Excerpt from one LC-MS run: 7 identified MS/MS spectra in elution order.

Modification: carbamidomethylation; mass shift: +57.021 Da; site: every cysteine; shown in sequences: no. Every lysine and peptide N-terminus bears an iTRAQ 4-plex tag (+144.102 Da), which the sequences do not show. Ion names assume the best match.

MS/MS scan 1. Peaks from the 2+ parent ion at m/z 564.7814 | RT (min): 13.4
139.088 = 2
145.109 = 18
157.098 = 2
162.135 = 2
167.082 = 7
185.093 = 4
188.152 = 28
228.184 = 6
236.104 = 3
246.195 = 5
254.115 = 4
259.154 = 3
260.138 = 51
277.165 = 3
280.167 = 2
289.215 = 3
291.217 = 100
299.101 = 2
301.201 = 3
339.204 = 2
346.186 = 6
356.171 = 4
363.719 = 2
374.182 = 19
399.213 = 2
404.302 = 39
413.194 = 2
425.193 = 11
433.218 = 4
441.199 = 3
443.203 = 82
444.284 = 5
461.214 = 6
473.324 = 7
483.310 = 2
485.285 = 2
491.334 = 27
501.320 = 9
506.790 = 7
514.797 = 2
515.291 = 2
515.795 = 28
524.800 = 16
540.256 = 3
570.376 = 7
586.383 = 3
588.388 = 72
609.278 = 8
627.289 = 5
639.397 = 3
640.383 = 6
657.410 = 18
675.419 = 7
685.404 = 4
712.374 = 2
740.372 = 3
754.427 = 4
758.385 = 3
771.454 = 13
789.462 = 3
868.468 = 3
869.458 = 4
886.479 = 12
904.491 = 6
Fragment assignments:
m/z 291.217: y1 +K
m/z 404.302: y2 +L
m/z 491.334: y3 +S
m/z 588.388: y4 +P
m/z 260.138: b1 +D
m/z 374.182: b2 +N
m/z 473.324: y3-18
m/z 570.376: y4-18
m/z 657.410: y5-98
m/z 771.454: y6-98
m/z 356.171: b2-18
m/z 443.203: b3-98
m/z 540.256: b4-98
m/z 627.289: b5-98
m/z 740.372: b6-98
m/z 346.186: a2
m/z 515.795: precursor-98(2+)
m/z 157.098: int. PS-28
m/z 167.082: int. PS-18
m/z 185.093: int. PS
m/z 145.109: cleaved tag
Match: DNS[Phospho]PSLK, secure, 99%
Modifications: phosphorylation on S3
Chemical formula: C39[13C]6H78N11[15N]2O18P
Backbone bonds with an ion: 6 of 6
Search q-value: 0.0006

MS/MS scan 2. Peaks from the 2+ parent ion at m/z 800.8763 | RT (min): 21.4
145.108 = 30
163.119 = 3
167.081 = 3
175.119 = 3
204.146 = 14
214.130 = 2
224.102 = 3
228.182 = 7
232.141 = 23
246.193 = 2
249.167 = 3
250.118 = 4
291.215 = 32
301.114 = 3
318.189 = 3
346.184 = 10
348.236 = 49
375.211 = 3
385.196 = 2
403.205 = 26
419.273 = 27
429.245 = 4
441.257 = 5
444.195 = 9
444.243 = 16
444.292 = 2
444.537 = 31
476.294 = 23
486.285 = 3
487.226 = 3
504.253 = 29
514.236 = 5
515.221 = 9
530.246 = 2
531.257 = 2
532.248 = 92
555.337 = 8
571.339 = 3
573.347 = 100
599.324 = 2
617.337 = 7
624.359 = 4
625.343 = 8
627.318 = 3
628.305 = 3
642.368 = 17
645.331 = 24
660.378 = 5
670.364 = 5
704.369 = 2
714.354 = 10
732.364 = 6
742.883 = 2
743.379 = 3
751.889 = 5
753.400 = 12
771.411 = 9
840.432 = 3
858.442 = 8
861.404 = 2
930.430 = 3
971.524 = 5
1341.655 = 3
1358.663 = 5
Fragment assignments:
m/z 291.215: y1 +K
m/z 348.236: y2 +G
m/z 419.273: y3 +A
m/z 476.294: y4 +G
m/z 573.347: y5 +P
m/z 232.141: b1 +S
m/z 346.184: b2 +N
m/z 403.205: b3 +G
m/z 532.248: b4 +E
m/z 645.331: b5 +L
m/z 732.364: b6 +S
m/z 861.404: b7 +E
m/z 642.368: y6-98
m/z 771.411: y7-98
m/z 858.442: y8-98
m/z 971.524: y9-98
m/z 385.196: b3-18
m/z 514.236: b4-18
m/z 515.221: b4-17
m/z 627.318: b5-18
m/z 628.305: b5-17
m/z 714.354: b6-18
m/z 930.430: b8-98
m/z 204.146: a1
m/z 318.189: a2
m/z 375.211: a3
m/z 504.253: a4
m/z 617.337: a5
m/z 704.369: a6
m/z 751.889: precursor-98(2+)
m/z 301.114: int. NGE
m/z 145.108: cleaved tag
Match: SNGELSES[Phospho]PGAGK, secure, 99%
Modifications: phosphorylation on S8
Chemical formula: C57[13C]6H106N17[15N]2O27P
Backbone bonds with an ion: 12 of 12
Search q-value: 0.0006

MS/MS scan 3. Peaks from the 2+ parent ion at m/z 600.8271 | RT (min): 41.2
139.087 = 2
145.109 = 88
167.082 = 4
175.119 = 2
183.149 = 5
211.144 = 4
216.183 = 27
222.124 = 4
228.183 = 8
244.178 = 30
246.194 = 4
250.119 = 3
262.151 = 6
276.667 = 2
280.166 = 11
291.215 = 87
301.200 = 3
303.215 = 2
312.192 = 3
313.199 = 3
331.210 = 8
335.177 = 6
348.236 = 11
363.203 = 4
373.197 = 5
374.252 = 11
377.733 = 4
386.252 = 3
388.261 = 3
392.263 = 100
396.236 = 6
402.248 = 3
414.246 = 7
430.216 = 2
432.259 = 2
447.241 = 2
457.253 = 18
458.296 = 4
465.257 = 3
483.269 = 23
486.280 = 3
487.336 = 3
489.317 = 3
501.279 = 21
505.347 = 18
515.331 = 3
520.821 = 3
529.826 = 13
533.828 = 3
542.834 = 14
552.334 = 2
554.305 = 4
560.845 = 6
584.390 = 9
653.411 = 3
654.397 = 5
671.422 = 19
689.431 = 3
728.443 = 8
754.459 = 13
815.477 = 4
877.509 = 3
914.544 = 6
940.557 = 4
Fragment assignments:
m/z 291.215: y1 +K
m/z 392.263: y2 +T
m/z 505.347: y3 +L
m/z 244.178: b1 +V
m/z 331.210: b2 +S
m/z 432.259: b3 +T
m/z 374.252: y2-18
m/z 487.336: y3-18
m/z 584.390: y4-18
m/z 671.422: y5-98
m/z 313.199: b2-18
m/z 414.246: b3-18
m/z 501.279: b4-98
m/z 216.183: a1
m/z 303.215: a2
m/z 183.149: int. PL-28
m/z 211.144: int. PL
m/z 312.192: int. PLT
m/z 145.109: cleaved tag
Match: VSTS[Phospho]PLTK, probable, 90%; VST[Phospho]SPLTK, outside chance, 5%
Too few site-determining ions to place the modification firmly.
Modifications: phosphorylation on S4
Chemical formula: C44[13C]6H90N11[15N]2O18P
Backbone bonds with an ion: 6 of 7

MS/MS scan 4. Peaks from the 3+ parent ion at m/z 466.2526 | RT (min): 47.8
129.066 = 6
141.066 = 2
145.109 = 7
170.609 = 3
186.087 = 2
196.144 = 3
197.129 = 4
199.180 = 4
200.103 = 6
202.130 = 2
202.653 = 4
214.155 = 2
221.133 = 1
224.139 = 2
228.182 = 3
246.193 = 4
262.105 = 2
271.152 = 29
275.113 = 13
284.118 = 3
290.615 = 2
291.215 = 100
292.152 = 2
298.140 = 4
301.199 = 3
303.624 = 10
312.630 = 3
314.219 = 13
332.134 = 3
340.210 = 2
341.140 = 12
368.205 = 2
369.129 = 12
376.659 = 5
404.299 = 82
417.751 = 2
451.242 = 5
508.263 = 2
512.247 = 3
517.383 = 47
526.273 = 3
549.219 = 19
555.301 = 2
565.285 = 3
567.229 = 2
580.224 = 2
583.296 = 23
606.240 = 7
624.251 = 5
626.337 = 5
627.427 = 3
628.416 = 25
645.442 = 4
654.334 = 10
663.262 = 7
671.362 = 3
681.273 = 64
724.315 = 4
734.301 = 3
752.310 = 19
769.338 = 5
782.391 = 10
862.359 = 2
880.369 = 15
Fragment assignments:
m/z 291.215: y1 +K
m/z 404.299: y2 +L
m/z 202.653: y2(2+)
m/z 517.383: y3 +L
m/z 645.442: y4 +Q
m/z 202.130: b1 +G
m/z 369.129: b2 +S[Phospho]
m/z 567.229: b4 +PT
m/z 624.251: b5 +G
m/z 681.273: b6 +G
m/z 752.310: b7 +A
m/z 880.369: b8 +Q
m/z 627.427: y4-18
m/z 628.416: y4-17
m/z 271.152: b2-98
m/z 368.205: b3-98
m/z 549.219: b4-18
m/z 526.273: b5-98
m/z 606.240: b5-18
m/z 583.296: b6-98
m/z 663.262: b6-18
m/z 654.334: b7-98
m/z 734.301: b7-18
m/z 782.391: b8-98
m/z 862.359: b8-18
m/z 724.315: a7
m/z 129.066: int. GA
m/z 186.087: int. GGA
m/z 200.103: int. AQ
m/z 512.247: int. PTGGAQ
m/z 145.109: cleaved tag
Match: GS[Phospho]PTGGAQLLK, secure, 99%
Modifications: phosphorylation on S2
Chemical formula: C52[13C]6H102N15[15N]2O20P
Backbone bonds with an ion: 9 of 10
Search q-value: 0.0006

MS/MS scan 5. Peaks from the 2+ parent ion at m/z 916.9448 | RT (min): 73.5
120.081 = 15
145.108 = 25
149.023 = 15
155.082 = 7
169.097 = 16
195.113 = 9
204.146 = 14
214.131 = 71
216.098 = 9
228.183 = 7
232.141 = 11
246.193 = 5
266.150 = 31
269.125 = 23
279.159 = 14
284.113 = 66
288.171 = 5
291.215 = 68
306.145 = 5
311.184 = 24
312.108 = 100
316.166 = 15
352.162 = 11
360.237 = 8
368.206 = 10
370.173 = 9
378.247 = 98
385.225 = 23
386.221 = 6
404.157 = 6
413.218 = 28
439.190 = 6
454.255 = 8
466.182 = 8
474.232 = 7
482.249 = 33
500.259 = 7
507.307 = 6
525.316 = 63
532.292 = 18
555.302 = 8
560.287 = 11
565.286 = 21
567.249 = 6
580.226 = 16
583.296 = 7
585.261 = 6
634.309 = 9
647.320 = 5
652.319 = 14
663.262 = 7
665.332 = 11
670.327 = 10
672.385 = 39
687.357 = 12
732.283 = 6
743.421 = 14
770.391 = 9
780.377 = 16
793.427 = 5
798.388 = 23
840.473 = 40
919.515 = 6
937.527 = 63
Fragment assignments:
m/z 291.215: y1 +K
m/z 378.247: y2 +S
m/z 525.316: y3 +F
m/z 672.385: y4 +F
m/z 743.421: y5 +A
m/z 840.473: y6 +P
m/z 937.527: y7 +P
m/z 312.108: b1 +S[Phospho]
m/z 466.182: b3 +PG
m/z 580.226: b4 +N
m/z 360.237: y2-18
m/z 507.307: y3-18
m/z 919.515: y7-18
m/z 311.184: b2-98
m/z 368.206: b3-98
m/z 482.249: b4-98
m/z 583.296: b5-98
m/z 663.262: b5-18
m/z 670.327: b6-98
m/z 798.388: b7-98
m/z 284.113: a1
m/z 155.082: int. PG
m/z 169.097: int. PA
m/z 195.113: int. PP
m/z 216.098: int. NT
m/z 266.150: int. PPA
m/z 269.125: int. PGN
m/z 316.166: int. PAF
m/z 370.173: int. PGNT
m/z 413.218: int. PPAF
m/z 560.287: int. PPAFF
m/z 585.261: int. PGNTSQ
m/z 647.320: int. PPAFFS
m/z 120.081: imm(F)
m/z 145.108: cleaved tag
Match: S[Phospho]PGNTSQPPAFFSK, secure, 99%
Modifications: phosphorylation on S1
Chemical formula: C74[13C]6H122N19[15N]2O26P
Backbone bonds with an ion: 10 of 13
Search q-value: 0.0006

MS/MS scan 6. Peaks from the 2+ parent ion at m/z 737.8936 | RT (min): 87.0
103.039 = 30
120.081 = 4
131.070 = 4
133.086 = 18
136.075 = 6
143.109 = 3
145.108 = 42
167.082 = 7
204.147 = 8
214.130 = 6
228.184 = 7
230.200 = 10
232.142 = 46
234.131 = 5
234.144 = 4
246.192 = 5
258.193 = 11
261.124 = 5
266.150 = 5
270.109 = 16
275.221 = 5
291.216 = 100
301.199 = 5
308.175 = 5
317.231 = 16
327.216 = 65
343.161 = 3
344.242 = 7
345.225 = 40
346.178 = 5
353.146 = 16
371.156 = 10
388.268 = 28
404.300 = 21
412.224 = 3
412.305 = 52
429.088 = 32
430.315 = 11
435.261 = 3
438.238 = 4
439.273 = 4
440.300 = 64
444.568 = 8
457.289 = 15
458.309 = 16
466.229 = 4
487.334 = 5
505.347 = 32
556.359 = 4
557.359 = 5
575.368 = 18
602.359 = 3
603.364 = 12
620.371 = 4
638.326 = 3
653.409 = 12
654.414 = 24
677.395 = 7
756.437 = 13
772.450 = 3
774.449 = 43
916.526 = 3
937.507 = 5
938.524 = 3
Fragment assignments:
m/z 291.216: y1 +K
m/z 404.300: y2 +I
m/z 505.347: y3 +T
m/z 620.371: y4 +D
m/z 677.395: y5 +G
m/z 774.449: y6 +P
m/z 937.507: y7 +Y
m/z 258.193: b1 +L
m/z 487.334: y3-18
m/z 602.359: y4-18
m/z 756.437: y6-18
m/z 327.216: b2-98
m/z 440.300: b3-98
m/z 603.364: b4-98
m/z 230.200: a1
m/z 261.124: int. YP
m/z 270.109: int. PGD
m/z 371.156: int. PGDT
m/z 136.075: imm(Y)
Match: LS[Phospho]LYPGDTIK, secure, 98%
Modifications: phosphorylation on S2
Chemical formula: C59[13C]6H108N13[15N]2O21P
Backbone bonds with an ion: 8 of 9

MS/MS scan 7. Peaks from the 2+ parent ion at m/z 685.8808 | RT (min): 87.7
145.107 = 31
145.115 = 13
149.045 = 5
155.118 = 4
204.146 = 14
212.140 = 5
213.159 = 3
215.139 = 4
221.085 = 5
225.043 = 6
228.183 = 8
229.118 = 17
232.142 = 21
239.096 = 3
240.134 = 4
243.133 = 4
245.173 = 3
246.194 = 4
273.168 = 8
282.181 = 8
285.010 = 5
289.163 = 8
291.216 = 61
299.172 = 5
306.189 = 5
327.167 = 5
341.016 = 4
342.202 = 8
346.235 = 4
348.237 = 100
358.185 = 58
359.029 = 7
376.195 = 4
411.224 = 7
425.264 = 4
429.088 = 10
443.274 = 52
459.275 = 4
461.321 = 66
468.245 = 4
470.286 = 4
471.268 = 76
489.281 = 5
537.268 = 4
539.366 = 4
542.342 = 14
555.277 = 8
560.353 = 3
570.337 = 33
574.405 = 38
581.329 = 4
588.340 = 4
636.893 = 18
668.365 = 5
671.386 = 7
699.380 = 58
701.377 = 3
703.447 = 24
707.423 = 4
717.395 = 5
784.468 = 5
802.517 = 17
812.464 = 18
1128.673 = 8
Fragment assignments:
m/z 291.216: y1 +K
m/z 348.237: y2 +G
m/z 461.321: y3 +L
m/z 574.405: y4 +I
m/z 802.517: y6 +DI
m/z 232.142: b1 +S
m/z 289.163: b2 +G
m/z 471.268: b4-98
m/z 699.380: b6-98
m/z 812.464: b7-98
m/z 204.146: a1
m/z 636.893: precursor-98(2+)
m/z 229.118: int. DI
m/z 342.202: int. DII
Match: SGLS[Phospho]DIILGK, secure, 98%
Modifications: phosphorylation on S4
Chemical formula: C52[13C]6H104N13[15N]2O20P
Backbone bonds with an ion: 7 of 9
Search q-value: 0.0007

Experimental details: Organism of origin: Homo sapiens. IMAC phosphopeptide enrichment, iTRAQ labelling (metastatic 116/117, parent 114/115), SCX fractionation, reversed-phase LC-MS/MS on LTQ Orbitrap Velos with HCD or CID fragmentation. Recorded for this sample: strain: HCT116; material: cells; extract: IMAC phosphopeptide enrichment; itraq mix: metastatic clone (116, 117) and non-metastatic parent clone (114, 115). Cleavage enzyme: trypsin. Note that the instrument was LTQ Orbitrap Velos.